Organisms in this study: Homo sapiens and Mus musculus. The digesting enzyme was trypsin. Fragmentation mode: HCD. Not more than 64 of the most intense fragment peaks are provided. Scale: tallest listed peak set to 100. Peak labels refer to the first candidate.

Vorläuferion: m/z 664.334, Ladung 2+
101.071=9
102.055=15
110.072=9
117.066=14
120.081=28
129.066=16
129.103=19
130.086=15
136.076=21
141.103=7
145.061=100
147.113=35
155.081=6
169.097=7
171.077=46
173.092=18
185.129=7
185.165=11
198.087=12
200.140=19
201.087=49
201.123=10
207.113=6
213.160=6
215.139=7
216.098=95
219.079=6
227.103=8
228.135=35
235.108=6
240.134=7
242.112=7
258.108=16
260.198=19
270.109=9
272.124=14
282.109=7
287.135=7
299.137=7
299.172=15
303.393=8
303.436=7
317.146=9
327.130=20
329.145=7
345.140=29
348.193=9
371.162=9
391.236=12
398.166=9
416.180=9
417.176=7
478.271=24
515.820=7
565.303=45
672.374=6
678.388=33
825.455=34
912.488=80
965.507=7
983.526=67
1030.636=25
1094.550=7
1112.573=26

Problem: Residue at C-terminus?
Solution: Lysine (K)

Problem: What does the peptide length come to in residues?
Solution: The peptide is 13 residues long.

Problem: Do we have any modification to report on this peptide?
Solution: Nope.

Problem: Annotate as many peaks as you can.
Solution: 147.113 y1; 260.198 y2; 391.236 y3; 478.271 y4; 565.303 y5; 678.388 y6; 825.455 y7; 912.488 y8; 983.526 y9; 1112.573 y10; 145.061 b2; 216.098 b3; 345.140 b4; 416.180 b5; 129.103 y1-H2O; 130.086 y1-NH3; 965.507 y9-H2O; 1094.550 y10-H2O; 198.087 b3-H2O; 327.130 b4-H2O; 398.166 b5-H2O; 117.066 a2; 317.146 a4; 101.071 internal GA-CO; 129.066 internal GA; 173.092 internal AE-CO; 201.087 internal AE; 201.123 internal LS; 207.113 internal SF-CO; 219.079 internal SM; 235.108 internal SF; 258.108 internal GAE; 272.124 internal AEA; 329.145 internal GAEA; 348.193 internal SFL; 102.055 Imm-E; 120.081 Imm-F

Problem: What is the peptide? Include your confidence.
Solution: SGAEASFLSSMIK
Probability correct: 99%

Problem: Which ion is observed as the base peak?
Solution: m/z 145.061 represents b2, namely the first 2 residues (SG), charge 1+.